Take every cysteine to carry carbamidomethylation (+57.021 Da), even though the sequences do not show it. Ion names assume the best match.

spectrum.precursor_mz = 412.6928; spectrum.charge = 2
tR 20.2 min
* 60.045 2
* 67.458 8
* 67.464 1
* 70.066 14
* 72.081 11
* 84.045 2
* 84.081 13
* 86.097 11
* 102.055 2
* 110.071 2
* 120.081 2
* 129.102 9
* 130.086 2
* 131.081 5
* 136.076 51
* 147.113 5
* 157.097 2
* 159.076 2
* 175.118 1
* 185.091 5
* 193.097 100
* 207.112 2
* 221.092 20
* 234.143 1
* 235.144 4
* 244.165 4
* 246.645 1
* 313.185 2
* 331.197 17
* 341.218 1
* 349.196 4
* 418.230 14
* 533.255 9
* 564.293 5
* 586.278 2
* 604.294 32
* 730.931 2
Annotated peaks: y1 147.113; y2 234.143; y3 331.197; y4 418.230; y5 533.255; y6 604.294; b2 221.092; y1-H2O 129.102; y1-NH3 130.086; y3-H2O 313.185; y6-H2O 586.278; a2 193.097; internal-SP-CO 157.097; internal-SP 185.091; imm. S 60.045; imm. P 70.066; imm. K-NH3 84.081; imm. Y 136.076
Rank 1: GYADSPSK - almost certain
Formula: C35H53N9O14; Theoretical neutral mass: 823.3712 Da; Mass error: -0.2 ppm; Intensity explained: 81%; Bond coverage: 6 of 7; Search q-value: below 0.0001; From protein: Adenylyl cyclase-associated protein 1 (CAP1, Q01518); Location: 30-37; Observed mass: 823.371 Da; Order not fixed by the main ion series: G1-Y2

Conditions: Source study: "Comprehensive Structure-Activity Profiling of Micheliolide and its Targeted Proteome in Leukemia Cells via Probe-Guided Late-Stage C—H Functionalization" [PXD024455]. The sample was taken from Homo sapiens. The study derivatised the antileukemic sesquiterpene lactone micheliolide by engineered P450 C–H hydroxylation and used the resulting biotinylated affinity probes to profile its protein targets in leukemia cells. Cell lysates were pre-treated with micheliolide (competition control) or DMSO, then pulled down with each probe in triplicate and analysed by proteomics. Sample details: strain: M9-ENL1; material: cell lysate; extract: neutravidin pull-down with biotinylated micheliolide probe. Peptides were produced with trypsin as the protease. MS instrument: Q Exactive Plus | fragmentation: HCD.